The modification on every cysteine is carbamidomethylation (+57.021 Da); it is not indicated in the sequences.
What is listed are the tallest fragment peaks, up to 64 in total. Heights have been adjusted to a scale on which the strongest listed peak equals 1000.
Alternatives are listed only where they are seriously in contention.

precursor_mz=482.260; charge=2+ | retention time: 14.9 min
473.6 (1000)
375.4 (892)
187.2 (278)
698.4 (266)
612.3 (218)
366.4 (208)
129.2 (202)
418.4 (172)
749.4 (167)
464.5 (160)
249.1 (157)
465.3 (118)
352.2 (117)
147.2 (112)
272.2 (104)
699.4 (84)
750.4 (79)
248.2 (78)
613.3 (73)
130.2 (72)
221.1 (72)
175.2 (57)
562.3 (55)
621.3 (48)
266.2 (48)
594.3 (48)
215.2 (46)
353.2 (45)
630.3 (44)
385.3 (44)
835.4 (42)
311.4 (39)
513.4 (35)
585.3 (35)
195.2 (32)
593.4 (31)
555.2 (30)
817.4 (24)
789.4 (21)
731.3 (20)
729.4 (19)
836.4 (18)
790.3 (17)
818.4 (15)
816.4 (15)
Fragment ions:
mz,ion
175.2,y1
272.2,y2
385.3,y3
513.4,y4
698.4,y6
835.4,y7
418.4,y7²⁺
266.2,b2
789.4,b7
248.2,b2-H2O
249.1,b2-NH3
562.3,b5-NH3
473.6,parent-H2O²⁺
699.4,y6 iso1
836.4,y7 iso1
Best hit: QHGQQLPR
Confidence: confident, 99%
Mods: none; Elemental formula: C40H66N16O12; Calculated mass: 962.5046 Da; Intensity explained: 40%; Cleavages seen: 6 of 7; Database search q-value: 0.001; Taxon: Mus musculus; Neutral mass: 962.505 Da; Order taken from the database: G3-Q4

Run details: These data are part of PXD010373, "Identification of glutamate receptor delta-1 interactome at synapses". Biological source: Mus musculus. Protease for the digest: trypsin. Instrument = Orbitrap Fusion Lumos; fragmentation = HCD. Fragment masses are of low resolution, good to about 0.5 m/z.